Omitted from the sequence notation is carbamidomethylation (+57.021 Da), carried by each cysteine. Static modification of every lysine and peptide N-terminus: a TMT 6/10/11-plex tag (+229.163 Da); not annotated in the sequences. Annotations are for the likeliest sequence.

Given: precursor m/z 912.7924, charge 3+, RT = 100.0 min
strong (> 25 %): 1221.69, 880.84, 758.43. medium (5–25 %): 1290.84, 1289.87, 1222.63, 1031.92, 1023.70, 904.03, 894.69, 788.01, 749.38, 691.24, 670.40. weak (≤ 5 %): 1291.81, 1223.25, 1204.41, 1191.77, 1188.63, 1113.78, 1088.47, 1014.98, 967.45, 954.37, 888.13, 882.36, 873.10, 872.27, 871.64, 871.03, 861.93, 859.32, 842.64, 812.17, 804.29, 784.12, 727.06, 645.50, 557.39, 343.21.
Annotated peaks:
1289.87 y9
758.43 y11^2
1023.70 y16^2
691.24 b4
804.29 b5
1221.69 b9
1031.92 b14^2
1188.63 b17^2
343.21 y3-18
1222.63 b9 M+1
1290.84 y9 M+1
Best match: VCSDIGMNDPEKEEELASVR, probability 99%
PTMs: only the fixed ones | Elemental formula: C108[13C]8H192N28[15N]2O41S2 | Share of listed intensity explained: 49% | Cleavages seen: 6 of 19 | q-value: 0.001 | Precursor neutral mass: 2735.355 Da | Order taken from the database: V1-D4, G6-D9, P10-E11, K12-E14, E15-A17, S18-R20

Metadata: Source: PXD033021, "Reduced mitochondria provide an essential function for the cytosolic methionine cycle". Taxon: Paratrimastix pyriformis. Recorded for this sample: material: cells; tmt channels: differential centrifugation subcellular fractions (LOPIT). Proteins were cut into peptides with trypsin. Instrument and fragmentation method: Orbitrap Fusion, CID. Expect fragment mass errors of up to 0.5 m/z.